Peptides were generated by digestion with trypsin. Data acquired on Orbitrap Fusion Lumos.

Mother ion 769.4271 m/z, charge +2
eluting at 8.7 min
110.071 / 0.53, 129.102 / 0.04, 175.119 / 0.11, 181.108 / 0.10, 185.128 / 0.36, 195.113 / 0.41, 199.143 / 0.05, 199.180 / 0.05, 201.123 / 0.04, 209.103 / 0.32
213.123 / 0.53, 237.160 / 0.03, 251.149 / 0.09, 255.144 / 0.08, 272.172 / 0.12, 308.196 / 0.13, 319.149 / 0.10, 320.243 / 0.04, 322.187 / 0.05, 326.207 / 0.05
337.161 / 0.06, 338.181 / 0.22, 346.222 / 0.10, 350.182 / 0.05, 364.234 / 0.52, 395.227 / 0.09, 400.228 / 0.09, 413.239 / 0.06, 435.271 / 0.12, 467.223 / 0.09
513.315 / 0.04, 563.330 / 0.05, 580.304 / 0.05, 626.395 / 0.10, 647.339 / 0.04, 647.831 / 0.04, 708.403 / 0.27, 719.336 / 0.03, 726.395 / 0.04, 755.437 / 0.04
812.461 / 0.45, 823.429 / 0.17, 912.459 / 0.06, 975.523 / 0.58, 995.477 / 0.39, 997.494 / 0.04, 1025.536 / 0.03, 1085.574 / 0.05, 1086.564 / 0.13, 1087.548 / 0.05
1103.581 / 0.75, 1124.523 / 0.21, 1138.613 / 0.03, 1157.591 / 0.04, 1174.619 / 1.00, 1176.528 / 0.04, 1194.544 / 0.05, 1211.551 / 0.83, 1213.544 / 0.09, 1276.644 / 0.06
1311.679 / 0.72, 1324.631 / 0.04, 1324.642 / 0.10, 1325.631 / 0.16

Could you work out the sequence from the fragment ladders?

The 2+ precursor ion, m/z 769.4271, has neutral mass 1536.840 Da.

y ladder from the C-terminus, baseline water + proton = 19.018:
y1 175.119: +156.101 = R
y2 272.172: +97.053 = P
y3 400.228: +128.056 = Q
y4 513.315: +113.087 = L/I
y5 626.395: +113.080 = L/I
y6 755.437: +129.042 = E
y7 812.461: +57.024 = G
y8 975.523: +163.062 = Y
y9 1103.581: +128.058 = Q
y10 1174.619: +71.038 = A
y11 1311.679: +137.060 = H
Remainder from the last y ion to MH+: 226.17 = maybe L/I + L/I

b ladder (N-terminus first), start = proton (1.007):
b? 364.234: +363.227 = unidentified residues
b? 435.271: +71.037 = A
b? 563.330: +128.059 = Q
b? 726.395: +163.065 = Y
b? 912.459: +186.064 = a mass that would fit W, or A + D, or E + G
b? 1025.536: +113.077 = L/I
b? 1138.613: +113.077 = L/I
End of the b ladder to MH+ - H2O: 381.22 = unidentified residues

Putting the steps together: [gap 226.17]HAQYGELLQPR. This is not a full sequence. Each L may be isoleucine.

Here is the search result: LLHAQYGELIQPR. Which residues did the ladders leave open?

Gap 226.17 -> LL (226.168)
The whole peptide comes to 1536.841 Da, against 1536.840 measured.

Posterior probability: 0.99
Annotation: 1174.619 y10, 1103.581 y9, 1311.679 y11, 975.523 y8, 110.071 imm. H, 364.234 b3, 812.461 y7, 209.103 HA internal, 1086.564 y9-NH3, 435.271 b4, 272.172 y2, 175.119 y1, 181.108 HA-CO internal, 626.395 y5, 346.222 b3-H2O, 251.149 LH internal, 400.228 y3, 255.144 y2-NH3, 912.459 b8, 337.161 HAQ internal, 413.239 GELI internal, 563.330 b5, 199.180 a2, 322.187 LHA internal, 1085.574 y9-H2O, 647.339 y11-H2O++, 647.831 y11-NH3++, 755.437 y6, 513.315 y4, 726.395 b6, 1157.591 y10-NH3, 1025.536 b9, 1138.613 b10